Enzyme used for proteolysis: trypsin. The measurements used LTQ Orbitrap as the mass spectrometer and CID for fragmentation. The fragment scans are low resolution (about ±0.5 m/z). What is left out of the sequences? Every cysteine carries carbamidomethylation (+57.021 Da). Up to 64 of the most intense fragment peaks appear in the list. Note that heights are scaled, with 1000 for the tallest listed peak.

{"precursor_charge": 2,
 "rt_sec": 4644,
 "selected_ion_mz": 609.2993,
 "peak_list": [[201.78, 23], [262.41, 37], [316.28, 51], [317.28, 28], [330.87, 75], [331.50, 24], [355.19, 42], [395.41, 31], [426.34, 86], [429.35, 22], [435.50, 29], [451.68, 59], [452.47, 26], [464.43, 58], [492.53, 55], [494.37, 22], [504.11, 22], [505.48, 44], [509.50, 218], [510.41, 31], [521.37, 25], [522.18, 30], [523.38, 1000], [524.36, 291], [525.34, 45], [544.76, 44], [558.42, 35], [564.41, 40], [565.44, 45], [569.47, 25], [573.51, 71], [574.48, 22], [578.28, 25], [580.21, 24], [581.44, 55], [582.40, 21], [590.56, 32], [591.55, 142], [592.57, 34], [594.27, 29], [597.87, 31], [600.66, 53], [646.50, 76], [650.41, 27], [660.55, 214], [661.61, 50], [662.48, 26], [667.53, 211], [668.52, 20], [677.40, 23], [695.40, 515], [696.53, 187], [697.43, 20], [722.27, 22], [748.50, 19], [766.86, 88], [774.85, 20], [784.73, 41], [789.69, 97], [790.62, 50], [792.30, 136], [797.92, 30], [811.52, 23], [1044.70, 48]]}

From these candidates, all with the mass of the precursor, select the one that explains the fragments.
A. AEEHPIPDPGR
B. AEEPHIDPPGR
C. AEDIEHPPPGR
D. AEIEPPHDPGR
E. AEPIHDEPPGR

AEDIEHPPPGR, option C. b and y ions with a match: 6 for A, 7 for B, 16 for C, 6 for D and 5 for E.

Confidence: 99%
Fragment assignments:
  426.34 y4
  523.38 y5
  660.55 y6
  789.69 y7
  509.50 y9++
  316.28 b3
  429.35 b4
  558.42 b5
  695.40 b6
  792.30 b7
  677.40 b6-H2O
  667.53 a6
  524.36 y5 isotope
  661.61 y6 isotope
  696.53 b6 isotope
  790.62 y7 isotope